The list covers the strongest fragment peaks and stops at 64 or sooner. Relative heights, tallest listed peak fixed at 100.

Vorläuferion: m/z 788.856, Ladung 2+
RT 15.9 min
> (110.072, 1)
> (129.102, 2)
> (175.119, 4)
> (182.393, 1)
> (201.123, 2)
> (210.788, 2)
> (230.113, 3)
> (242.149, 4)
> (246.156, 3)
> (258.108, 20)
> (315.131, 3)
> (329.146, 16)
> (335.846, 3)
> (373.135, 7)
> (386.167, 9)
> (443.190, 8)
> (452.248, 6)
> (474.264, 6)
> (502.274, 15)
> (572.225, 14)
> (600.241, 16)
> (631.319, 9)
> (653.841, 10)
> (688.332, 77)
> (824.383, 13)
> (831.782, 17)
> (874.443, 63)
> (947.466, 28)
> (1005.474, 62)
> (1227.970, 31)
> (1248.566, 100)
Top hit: [Formyl]-SAAAGGEMSVGEAQQR [0.90]
Explained intensity: 73%
Bonds covered: 10 of 15
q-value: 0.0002
Taxon: Chlamydomonas reinhardtii
Marked peaks: y1 175.119, y4 502.274, y5 631.319, y6 688.332, y8 874.443, y9 1005.474, y12 1248.566, b3 258.108, b4 329.146, b5 386.167, b6 443.190, b7 572.225, a3 230.113, int. AGGE 315.131

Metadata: Biological source: Chlamydomonas reinhardtii. The sample: material: cells, membrane-enriched pellet; treatment: control (UV-B blocked); time: 16 h; medium: High Salt Medium. Cleaved with trypsin. Acquisition instrument: Q Exactive HF.